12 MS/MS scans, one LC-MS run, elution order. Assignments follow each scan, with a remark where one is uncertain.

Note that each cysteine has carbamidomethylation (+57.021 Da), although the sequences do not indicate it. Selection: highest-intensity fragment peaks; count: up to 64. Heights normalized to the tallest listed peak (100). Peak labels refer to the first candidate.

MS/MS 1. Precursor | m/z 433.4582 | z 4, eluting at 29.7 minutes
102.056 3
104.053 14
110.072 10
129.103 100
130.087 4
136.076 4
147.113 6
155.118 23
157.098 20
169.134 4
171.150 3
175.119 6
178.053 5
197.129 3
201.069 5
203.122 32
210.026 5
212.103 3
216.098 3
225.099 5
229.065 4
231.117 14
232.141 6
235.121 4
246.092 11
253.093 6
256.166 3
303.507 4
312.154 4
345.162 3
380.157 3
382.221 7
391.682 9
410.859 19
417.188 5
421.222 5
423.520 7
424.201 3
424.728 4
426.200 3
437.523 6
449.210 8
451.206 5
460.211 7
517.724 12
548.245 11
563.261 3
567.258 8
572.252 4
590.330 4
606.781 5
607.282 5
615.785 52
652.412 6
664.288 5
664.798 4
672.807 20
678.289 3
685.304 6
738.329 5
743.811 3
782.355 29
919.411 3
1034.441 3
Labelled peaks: none
Likeliest peptide: no reliable match

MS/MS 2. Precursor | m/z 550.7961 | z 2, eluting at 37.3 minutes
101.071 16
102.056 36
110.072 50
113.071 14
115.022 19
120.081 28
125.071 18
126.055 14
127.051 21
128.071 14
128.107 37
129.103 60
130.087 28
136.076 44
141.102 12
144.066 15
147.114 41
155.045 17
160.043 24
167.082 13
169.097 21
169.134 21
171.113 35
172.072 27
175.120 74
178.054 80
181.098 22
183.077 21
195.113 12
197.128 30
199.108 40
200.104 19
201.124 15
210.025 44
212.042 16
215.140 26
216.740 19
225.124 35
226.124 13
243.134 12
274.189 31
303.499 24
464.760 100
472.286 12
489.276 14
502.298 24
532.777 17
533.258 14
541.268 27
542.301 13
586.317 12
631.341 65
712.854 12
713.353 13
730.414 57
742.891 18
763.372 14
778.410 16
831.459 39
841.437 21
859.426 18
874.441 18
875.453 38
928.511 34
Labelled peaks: y1 +R = 175.12, y2 +V = 274.19, y4 +VE = 502.30, y5 +E = 631.34, y6 +V = 730.41, y7 +T = 831.46, y8 +P = 928.51, y8^2 = 464.76, b2 +GN = 172.07, b2-NH3 = 155.05, immonium E = 102.06
Likeliest peptide: GNPTVEVEVR isolated at M+1 [near certain]
Share of listed intensity explained: 29%
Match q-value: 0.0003
Protein: Enolase (eno, A0ABT6TPL8)
Order taken from the database: G1-N2, V7-E8

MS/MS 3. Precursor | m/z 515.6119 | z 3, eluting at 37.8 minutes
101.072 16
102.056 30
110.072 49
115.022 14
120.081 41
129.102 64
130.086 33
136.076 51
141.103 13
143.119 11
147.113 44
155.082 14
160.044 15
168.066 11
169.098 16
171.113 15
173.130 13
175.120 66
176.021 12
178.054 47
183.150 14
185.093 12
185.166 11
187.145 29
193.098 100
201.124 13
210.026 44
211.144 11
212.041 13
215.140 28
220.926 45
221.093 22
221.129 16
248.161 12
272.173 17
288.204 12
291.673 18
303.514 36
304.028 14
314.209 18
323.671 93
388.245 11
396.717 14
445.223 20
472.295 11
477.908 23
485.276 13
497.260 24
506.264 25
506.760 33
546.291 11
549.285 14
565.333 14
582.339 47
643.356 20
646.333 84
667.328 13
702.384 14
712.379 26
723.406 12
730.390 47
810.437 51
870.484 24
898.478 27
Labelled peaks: y1 +R = 175.12, y5 = 549.29, y6 +P = 646.33, y6^2 = 323.67, b5 = 643.36, b6 +S = 730.39, b8 +PA = 898.48, y6-CH4SO = 582.34, y6-CH4SO^2 = 291.67, b6-H2O = 712.38, a8 = 870.48, immonium E = 102.06, immonium F = 120.08
Likeliest peptide: FRPIESPAPGVM[+15.9949]AR isolated at M+1 [likely]

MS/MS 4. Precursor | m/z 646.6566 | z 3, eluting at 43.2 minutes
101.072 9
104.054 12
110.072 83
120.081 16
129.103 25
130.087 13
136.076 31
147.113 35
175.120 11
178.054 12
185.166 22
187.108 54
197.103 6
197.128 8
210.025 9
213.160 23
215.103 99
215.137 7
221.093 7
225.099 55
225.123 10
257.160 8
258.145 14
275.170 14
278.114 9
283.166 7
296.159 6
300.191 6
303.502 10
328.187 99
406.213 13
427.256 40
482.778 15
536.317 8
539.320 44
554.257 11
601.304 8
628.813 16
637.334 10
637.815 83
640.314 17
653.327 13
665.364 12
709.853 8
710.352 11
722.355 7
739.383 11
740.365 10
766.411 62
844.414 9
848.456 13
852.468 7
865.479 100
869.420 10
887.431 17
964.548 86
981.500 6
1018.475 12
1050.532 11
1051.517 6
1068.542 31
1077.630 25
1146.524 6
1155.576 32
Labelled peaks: y1 +R = 175.12, y5 = 601.30, y7 +DK = 844.41, y12^2 = 709.85, y17^2 = 887.43, b2 +YG = 221.09, b3 +G = 278.11, y9-NH3 = 1068.54, precursor-H2O^3 = 640.31, immonium Q = 101.07, immonium F = 120.08, immonium Y = 136.08, y12^2 M+1 = 710.35
Likeliest peptide: YGGAAVAFDQIDKAPEER isolated at M+1 [likely]

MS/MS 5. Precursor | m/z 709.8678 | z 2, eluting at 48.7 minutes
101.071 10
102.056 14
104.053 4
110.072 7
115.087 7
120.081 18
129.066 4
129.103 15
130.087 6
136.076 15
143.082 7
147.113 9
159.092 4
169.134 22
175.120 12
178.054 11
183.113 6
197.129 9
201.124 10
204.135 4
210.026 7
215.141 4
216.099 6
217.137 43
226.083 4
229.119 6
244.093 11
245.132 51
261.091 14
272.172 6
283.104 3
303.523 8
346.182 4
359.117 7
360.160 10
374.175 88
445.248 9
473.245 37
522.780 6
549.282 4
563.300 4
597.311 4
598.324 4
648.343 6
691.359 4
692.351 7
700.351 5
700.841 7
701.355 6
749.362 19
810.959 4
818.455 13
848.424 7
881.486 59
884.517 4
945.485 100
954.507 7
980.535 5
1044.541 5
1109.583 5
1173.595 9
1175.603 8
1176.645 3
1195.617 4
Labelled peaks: y1 +R = 175.12, y5 = 563.30, y7 +GE = 749.36, y8 +V = 848.42, y9 +P = 945.49, y10^2 +V = 522.78, y11 +E = 1173.60, b2 +IM = 245.13, b3 +E = 374.18, b4 +V = 473.25, y9-CH4SO = 881.49, a2 = 217.14, a3 = 346.18, a4 = 445.25, int. VP-CO = 169.13, int. VP = 197.13, int. EV-CO = 201.12, int. EV = 229.12, int. ME = 261.09, int. MEV = 360.16, immonium E = 102.06, immonium M = 104.05
Likeliest peptide: IMEVPVGEAM[+15.9949]LGR isolated at M+1 [near certain]
Share of listed intensity explained: 65%
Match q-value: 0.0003
Protein: ATP synthase subunit alpha (atpA, A0ABT6TVB1)
Order taken from the database: I1-M2, G7-E8, A9-G12

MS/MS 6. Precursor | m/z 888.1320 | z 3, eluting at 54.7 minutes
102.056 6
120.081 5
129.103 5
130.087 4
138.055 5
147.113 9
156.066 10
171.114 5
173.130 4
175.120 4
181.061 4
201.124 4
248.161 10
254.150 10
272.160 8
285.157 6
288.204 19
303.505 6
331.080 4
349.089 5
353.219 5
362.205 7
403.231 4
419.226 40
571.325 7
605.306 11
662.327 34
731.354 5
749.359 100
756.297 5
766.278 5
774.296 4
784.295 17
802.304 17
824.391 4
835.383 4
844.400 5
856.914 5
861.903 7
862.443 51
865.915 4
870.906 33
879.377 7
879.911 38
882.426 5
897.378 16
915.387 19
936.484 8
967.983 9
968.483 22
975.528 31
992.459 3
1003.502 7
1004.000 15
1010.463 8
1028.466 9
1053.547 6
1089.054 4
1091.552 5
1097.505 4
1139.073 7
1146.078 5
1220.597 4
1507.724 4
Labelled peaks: y1 +R = 175.12, y2 +L = 288.20, y3 +D = 403.23, y5 +PA = 571.33, y17^2 = 967.98, y18^2 +A = 1003.50, b2 +GI = 171.11, b3 +T = 272.16, y15-NH3^2 = 882.43, b3-H2O = 254.15, b4-H2O = 353.22, immonium E = 102.06, immonium F = 120.08, y17^2 M+1 = 968.48, y18^2 M+1 = 1004.00
Likeliest peptide: GITVNAVAPGFIETDM[+15.9949]TDKLPADLR isolated at M+2 [likely] / GITVN[+0.9840]AVAPGFIETDM[+15.9949]TDKLPADLR isolated at M+1 [long shot] / GITVNAVAP[+15.9949]GFIETDMTDKLPADLR isolated at M+2 [long shot]
Protein: 3-oxoacyl-[acyl-carrier-protein] reductase (fabG, A0ABT6THG8)

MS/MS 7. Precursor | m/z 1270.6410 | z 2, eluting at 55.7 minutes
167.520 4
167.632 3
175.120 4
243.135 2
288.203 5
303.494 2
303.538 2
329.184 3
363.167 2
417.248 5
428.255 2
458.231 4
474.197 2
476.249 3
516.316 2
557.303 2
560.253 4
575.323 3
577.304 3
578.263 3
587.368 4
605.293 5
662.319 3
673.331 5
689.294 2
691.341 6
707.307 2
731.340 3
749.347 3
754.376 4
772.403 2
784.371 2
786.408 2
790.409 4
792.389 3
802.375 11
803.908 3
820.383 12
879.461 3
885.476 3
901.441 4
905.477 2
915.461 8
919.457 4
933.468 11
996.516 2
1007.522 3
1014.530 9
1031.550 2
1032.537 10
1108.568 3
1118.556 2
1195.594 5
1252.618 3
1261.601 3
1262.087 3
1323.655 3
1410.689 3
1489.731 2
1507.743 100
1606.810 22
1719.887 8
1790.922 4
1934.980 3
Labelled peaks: y1 +R = 175.12, y2 +L = 288.20, y3 +E = 417.25, y4 +V = 516.32, y7 +YEA = 879.46, y9 +GA = 1007.52, y10 +T = 1108.57, y11 +S = 1195.59, y13 +GA = 1323.66, y14 +S = 1410.69, y15 +P = 1507.74, y15^2 = 754.38, y16 +V = 1606.81, y16^2 = 803.91, y17 +I = 1719.89, y18 +A = 1790.92, y20 +GS = 1934.98, b2 +LE = 243.14, b5 +SGA = 458.23, b6 +F = 605.29, b7 +G = 662.32, b8 +S = 749.35, b9 +A = 820.38, b10 +I = 933.47, b11 +V = 1032.54, y15-H2O = 1489.73, b8-H2O = 731.34, b9-H2O = 802.38, b10-H2O = 915.46, b11-H2O = 1014.53, a9 = 792.39, a10 = 905.48, int. GSAI = 329.18, int. SGAF = 363.17
Likeliest peptide: LESGAFGSAIVPSGASTGAYEAVELR isolated at M+1 [near certain]
Share of listed intensity explained: 75%
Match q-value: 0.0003
Protein: Enolase (eno, A0ABT6TPL8)
Order taken from the database: L1-E2, S3-A5, G14-A15, G18-A19, Y20-A22

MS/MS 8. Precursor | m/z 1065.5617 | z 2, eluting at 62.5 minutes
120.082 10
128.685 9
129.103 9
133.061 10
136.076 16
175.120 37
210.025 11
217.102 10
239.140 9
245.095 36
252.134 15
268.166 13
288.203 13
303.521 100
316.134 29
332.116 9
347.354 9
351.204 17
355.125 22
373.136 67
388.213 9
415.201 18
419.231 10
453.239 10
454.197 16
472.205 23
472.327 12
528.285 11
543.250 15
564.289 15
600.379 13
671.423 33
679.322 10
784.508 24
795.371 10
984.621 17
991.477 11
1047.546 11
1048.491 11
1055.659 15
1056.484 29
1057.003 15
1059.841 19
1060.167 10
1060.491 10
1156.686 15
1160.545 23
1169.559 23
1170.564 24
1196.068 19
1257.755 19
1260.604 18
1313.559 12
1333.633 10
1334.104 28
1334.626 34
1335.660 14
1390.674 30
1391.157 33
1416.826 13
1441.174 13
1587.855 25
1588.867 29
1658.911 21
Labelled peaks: y1 +R = 175.12, y2 +I = 288.20, y4 +AI = 472.33, y5 +Q = 600.38, y6 +A = 671.42, y7 +L = 784.51, y9 +TV = 984.62, y10 +A = 1055.66, y12 +TT = 1257.76, y16 = 1587.86, y17 +A = 1658.91, b3 +[+42.0106]-TND = 373.14, b4 +V = 472.21, b5 +A = 543.25, b3-H2O = 355.13, b4-H2O = 454.20, y16 M+1 = 1588.87
Likeliest peptide: [+42.0106]-TNDVAGDGTTTATVLAQAIIR [very likely]
Share of listed intensity explained: 32%
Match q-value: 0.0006
Protein: Chaperonin GroEL (groL, A0ABT6TC91)
Order taken from the database: T1-D3, G6-T9, T13-V14, A18-I19

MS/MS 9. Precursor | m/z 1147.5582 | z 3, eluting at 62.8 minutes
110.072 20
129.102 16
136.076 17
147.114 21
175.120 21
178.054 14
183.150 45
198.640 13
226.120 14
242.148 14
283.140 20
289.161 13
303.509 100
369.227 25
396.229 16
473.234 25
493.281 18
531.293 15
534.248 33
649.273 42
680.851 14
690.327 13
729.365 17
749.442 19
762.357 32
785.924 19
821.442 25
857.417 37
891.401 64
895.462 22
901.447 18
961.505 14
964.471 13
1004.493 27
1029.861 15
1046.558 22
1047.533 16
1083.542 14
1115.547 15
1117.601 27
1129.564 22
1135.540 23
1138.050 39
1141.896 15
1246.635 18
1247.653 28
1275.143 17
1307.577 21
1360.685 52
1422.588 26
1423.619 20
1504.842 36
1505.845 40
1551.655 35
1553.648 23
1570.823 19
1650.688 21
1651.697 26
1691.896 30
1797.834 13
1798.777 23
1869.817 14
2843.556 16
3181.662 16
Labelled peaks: y1 +R = 175.12, y2 +N = 289.16, y4 +MN = 534.25, y5 +D = 649.27, y6 +L = 762.36, y7 +E = 891.40, y8 +I = 1004.49, y9 +M = 1135.54, y11 +GD = 1307.58, y12 +D = 1422.59, y13 +E = 1551.66, y14 +V = 1650.69, b3 +GIA = 242.15, b8 = 749.44, b11 +PEA = 1046.56, b12 +A = 1117.60, b13 +E = 1246.64, b15 +GG = 1360.69, b15^2 = 680.85, b16^2 +P = 729.37, b17 +I = 1570.82, b17^2 = 785.92, b18^2 +A = 821.44, immonium H = 110.07, y14 M+1 = 1651.70
Likeliest peptide: GIAIGHISPEAAEGGPIAFVEDGDMIELDMNNR isolated at M+2 [near certain]
Share of listed intensity explained: 42%
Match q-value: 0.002
Protein: Dihydroxy-acid dehydratase (ilvD, A0ABT6TIQ8)
Order taken from the database: G1-A3, I4-S8, P9-A11, G23-D24, M30-N31

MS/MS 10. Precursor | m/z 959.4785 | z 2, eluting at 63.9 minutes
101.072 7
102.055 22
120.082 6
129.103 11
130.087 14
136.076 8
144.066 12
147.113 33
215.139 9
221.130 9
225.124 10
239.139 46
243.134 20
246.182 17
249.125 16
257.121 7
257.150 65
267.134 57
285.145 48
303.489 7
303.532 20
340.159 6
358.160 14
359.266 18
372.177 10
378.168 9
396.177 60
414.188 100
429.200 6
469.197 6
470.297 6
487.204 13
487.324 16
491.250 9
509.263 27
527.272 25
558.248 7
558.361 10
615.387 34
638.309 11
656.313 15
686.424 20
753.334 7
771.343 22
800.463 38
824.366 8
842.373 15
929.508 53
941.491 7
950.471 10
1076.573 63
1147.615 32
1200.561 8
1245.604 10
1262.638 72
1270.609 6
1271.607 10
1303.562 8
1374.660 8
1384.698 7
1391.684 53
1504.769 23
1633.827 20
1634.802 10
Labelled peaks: y1 +K = 147.11, y2 +V = 246.18, y3 +L = 359.27, y4 +Q = 487.32, y5 +A = 558.36, y6 +G = 615.39, y7 +A = 686.42, y8 +N = 800.46, y9 +E = 929.51, y10 +F = 1076.57, y11 +A = 1147.62, y12 +D = 1262.64, y13 +E = 1391.68, y14 +L = 1504.77, y15 +E = 1633.83, b2 +[+42.0106]-EI = 285.15, b3 +E = 414.19, b4 +L = 527.27, b5 +E = 656.31, b6 +D = 771.34, b7 +A = 842.37, b11 = 1303.56, y1-H2O = 129.10, y1-NH3 = 130.09, y4-NH3 = 470.30, y12-NH3 = 1245.60, y13-NH3 = 1374.66, b2-H2O = 267.13, b3-H2O = 396.18, b4-H2O = 509.26, b5-H2O = 638.31, b6-H2O = 753.33, b7-H2O = 824.37, a1 = 144.07, a2 = 257.15, precursor-H2O^2 = 950.47, int. IE-CO = 215.14, int. IE-H2O = 225.12, int. IE = 243.13, int. LED = 358.16, int. ELE = 372.18, int. LEDA = 429.20, int. ELED = 487.20, immonium Q = 101.07, immonium E = 102.06, immonium F = 120.08
Likeliest peptide: [+42.0106]-EIELEDAFENAGAQLVK [toss-up]

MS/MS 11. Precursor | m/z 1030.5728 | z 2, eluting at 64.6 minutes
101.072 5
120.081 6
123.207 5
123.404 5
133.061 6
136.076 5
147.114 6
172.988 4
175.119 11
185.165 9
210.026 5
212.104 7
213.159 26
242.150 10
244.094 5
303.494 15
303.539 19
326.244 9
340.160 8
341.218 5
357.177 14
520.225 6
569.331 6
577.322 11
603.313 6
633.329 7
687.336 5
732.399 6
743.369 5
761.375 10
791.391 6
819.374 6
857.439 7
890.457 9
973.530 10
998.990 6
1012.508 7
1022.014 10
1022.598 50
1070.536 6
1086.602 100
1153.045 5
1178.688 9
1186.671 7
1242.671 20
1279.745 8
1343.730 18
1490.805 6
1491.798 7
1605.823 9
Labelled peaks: y1 +R = 175.12, y5 = 577.32, y10 = 1086.60, y12 +GV = 1242.67, y13 +T = 1343.73, y14 +F = 1490.81, y15 +D = 1605.82, b2 +IV = 213.16, b3 +L = 326.24, b5 +QD = 569.33, b9 = 973.53, y10-CH4SO = 1022.60, y12-CH4SO = 1178.69, y13-CH4SO = 1279.75, b8-NH3 = 857.44, a2 = 185.17, int. LQ = 242.15, int. QD = 244.09, int. VLQ = 341.22, int. LQD = 357.18, immonium Q = 101.07, immonium F = 120.08, y14 M+1 = 1491.80
Likeliest peptide: IVLQDFTGVPVVVDLAAM[+15.9949]R isolated at M+1 [near certain]
Share of listed intensity explained: 65%
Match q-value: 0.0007
Order taken from the database: I1-V2, G8-V9, P10-D14, L15-M18

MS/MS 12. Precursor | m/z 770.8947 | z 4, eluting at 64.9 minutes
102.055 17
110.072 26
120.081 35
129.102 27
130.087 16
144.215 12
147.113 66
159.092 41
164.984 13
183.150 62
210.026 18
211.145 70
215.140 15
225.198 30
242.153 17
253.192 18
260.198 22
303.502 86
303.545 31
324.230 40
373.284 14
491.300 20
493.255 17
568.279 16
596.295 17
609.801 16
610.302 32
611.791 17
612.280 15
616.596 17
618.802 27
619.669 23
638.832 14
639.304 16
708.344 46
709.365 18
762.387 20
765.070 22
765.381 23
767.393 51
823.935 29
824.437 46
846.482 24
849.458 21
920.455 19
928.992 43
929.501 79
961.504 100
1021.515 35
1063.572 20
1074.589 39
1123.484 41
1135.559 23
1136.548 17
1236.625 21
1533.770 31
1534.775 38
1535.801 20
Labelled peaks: y1 +K = 147.11, y2 +L = 260.20, y12 = 1533.77, y12^2 = 767.39, y13^2 +L = 823.94, y15^2 +PI = 928.99, y15^3 = 619.67, b4 = 493.26, b6 +SQ = 708.34, b9 +WDN = 1123.48, b10^2 +V = 611.79, y1-H2O = 129.10, y1-NH3 = 130.09, y9-NH3^2 = 596.30, int. PIL = 324.23, immonium E = 102.06, immonium H = 110.07, immonium W = 159.09, y13^2 M+1 = 824.44, y15^2 M+1 = 929.50, y12 M+1 = 1534.78
Likeliest peptide: HQNLSQWDNVPILPLDVWEHAYYLK isolated at M+2 [very likely]
Share of listed intensity explained: 42%
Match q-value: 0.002
Protein: superoxide dismutase (KB449_25250, A0ABT6TN52)
Order taken from the database: H1-L4, S5-Q6, W7-N9, P11-I12, P14-Y23

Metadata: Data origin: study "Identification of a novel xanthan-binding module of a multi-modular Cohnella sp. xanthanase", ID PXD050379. Sample organism: Cohnella sp. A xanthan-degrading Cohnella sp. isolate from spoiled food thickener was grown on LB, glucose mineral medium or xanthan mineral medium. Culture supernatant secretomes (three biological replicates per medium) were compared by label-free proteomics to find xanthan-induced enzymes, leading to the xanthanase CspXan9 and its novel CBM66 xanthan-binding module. Sample conditions: strain: 56 VKM B-36720; genome: JAZDQE000000000; material: culture supernatant (secretome); extract: in-gel tryptic digest. Digestion was done with trypsin. Instrument = Q Exactive HF; fragmentation = HCD.